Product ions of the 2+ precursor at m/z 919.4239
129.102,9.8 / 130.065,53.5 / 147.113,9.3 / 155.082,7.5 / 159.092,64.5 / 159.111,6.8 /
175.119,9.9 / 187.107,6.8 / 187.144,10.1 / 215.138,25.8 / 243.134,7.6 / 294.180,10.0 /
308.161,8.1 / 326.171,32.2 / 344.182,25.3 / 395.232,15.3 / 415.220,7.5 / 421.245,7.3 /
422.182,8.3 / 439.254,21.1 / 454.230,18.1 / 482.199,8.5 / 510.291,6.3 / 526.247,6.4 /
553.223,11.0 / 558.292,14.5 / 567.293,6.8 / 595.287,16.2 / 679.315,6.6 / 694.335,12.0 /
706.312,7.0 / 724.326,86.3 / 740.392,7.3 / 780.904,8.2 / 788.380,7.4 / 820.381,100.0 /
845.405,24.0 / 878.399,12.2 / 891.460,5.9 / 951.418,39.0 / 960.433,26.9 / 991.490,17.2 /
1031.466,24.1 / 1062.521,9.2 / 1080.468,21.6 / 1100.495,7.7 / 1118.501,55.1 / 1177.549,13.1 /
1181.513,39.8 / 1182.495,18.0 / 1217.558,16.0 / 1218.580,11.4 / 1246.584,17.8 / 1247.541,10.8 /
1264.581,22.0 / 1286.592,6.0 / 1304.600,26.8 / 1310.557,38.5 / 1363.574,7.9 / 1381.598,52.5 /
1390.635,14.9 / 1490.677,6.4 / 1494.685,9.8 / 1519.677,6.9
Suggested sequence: EITIAETEMPGLMSC[+57.0215]R - very strong, 99%
Formula: C75H128N20O27S3
Theoretical neutral mass: 1836.8420 Da
Mass error: -4.8 ppm
Cleavages seen: 11 of 15
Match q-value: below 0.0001
Precursor neutral mass: 1836.833 Da
Assignments:
ion	m/z
y1+	175.119
y3+	422.182
y4+	553.223
y7+	820.381
y8+	951.418
y9+	1080.468
y10+	1181.513
y11+	1310.557
y12+	1381.598
y13+	1494.685
b2+	243.134
b3+	344.182
y12-H2O+	1363.574
b3-H2O+	326.171
b4-H2O+	439.254
b5-H2O+	510.291
a2+	215.138
internal TIAE	415.220
Likely also present: HGGTEIEPGLADSWSVSADGTEYTFK (3+, m/z 918.75): y1+ 147.113, y2+ 294.180, y3+ 395.232, b5+ 482.199, y4+ 558.292, b6+ 595.287, b7+ 724.326, y6+ 788.380, y7+ 845.405, b9+ 878.399, y8+ 960.433, b10+ 991.490, y9+ 1031.466, b11+ 1062.521, y10+ 1118.501, b12+ 1177.549, b13+ 1264.581, y12+ 1304.600, y13+ 1490.677

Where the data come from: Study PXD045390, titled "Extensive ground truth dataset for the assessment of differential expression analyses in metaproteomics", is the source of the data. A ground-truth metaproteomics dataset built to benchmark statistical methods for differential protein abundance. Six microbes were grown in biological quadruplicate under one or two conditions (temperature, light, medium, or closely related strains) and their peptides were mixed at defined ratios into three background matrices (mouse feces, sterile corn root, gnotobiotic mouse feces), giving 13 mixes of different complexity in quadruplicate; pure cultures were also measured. Proteolysis: trypsin. Fragmentation: HCD; instrument: Orbitrap Exploris 480.